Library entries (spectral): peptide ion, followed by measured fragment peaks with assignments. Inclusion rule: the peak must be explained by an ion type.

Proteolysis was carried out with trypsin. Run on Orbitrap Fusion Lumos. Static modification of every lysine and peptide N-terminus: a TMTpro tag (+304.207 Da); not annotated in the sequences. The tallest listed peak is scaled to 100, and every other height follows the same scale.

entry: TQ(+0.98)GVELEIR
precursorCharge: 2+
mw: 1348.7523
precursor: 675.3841
masses: [271.175,288.202,305.214,530.325,535.302,592.322,663.399,666.376,691.392,815.460,820.432,933.516,944.501,1062.563]
heights: [16,100,28,31,11,17,13,12,25,37,74,31,9,46]
ion: ["y2-NH3","y2","intact tag","y4","b2","b3","a4","prec-H2O 2+","b4","y7","b5","b6","y8","b7"]
Assignment confidence: 99%